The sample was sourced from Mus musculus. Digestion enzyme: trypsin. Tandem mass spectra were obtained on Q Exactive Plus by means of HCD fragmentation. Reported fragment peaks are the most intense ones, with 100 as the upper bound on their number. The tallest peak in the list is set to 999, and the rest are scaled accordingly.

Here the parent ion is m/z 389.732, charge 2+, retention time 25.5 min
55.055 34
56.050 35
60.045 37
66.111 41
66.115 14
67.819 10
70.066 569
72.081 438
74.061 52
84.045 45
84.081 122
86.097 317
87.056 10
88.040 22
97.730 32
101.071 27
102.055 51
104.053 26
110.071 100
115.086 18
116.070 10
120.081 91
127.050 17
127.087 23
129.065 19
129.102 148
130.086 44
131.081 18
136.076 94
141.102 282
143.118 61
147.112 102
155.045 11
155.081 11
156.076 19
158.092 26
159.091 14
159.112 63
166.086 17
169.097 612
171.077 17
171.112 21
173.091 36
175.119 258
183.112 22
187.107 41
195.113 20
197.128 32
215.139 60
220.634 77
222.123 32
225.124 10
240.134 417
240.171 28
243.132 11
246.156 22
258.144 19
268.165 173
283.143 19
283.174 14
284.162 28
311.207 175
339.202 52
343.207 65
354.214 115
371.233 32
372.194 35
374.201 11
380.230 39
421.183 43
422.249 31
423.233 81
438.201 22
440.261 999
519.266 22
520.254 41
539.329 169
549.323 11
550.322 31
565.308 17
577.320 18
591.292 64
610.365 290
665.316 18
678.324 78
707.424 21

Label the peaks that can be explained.
70.066: imm. P | 72.081: imm. V | 141.102: a2+ | 143.118: int AV-CO | 158.092: y1-NH3+ | 169.097: b2+ | 171.112: int AV | 175.119: y1+ | 195.113: int PP | 197.128: int VP | 220.634: y4++ | 222.123: b3-H2O+ | 240.134: b3+ | 246.156: y2+ | 268.165: int PAV | 311.207: a4+ | 339.202: b4+ | 343.207: y3+ | 354.214: y7++ | 422.249: y4-H2O+ | 423.233: y4-NH3+ | 440.261: y4+ | 539.329: y5+ | 610.365: y6+ | 707.424: y7+

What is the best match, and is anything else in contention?
APAVPPAR (almost certain, 99%)

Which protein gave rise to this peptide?
Dynamin-1 (Dnm1, P39053), residues 785 to 792.

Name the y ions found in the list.
y1, y2, y3, y4, y5, y6 and y7.